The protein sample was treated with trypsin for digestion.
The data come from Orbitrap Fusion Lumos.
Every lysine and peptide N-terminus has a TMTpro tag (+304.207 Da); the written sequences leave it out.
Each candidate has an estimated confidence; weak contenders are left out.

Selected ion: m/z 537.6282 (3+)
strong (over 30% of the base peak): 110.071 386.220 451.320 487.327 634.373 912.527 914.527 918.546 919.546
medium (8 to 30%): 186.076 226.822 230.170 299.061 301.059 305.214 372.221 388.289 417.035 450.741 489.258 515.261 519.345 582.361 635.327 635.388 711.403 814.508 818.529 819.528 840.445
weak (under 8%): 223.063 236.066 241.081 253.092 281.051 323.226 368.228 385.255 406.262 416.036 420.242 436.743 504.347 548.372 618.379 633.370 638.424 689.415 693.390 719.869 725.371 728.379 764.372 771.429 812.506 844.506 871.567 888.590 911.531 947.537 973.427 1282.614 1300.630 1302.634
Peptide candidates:
1) TLDHEEMK: 0.99
Mods: only the fixed ones | Monoisotopic mass: 1609.8631 Da | Mass error: -0.2 ppm | Intensity explained: 42% | Bond coverage: 7 of 7 | Neutral mass: 1609.863 Da
Interpreted peaks: 451.320 is y1 +K, 582.361 is y2 +M, 711.403 is y3 +E, 840.445 is y4 +E, 489.258 is y5++ +H, 406.262 is b1 +T, 519.345 is b2 +L, 634.373 is b3 +D, 771.429 is b4 +H, 386.220 is b4++, 450.741 is b5++ +E, 515.261 is b6++ +E, 693.390 is y3-H2O, 253.092 is int DH, 110.071 is imm(H), 305.214 is whole tag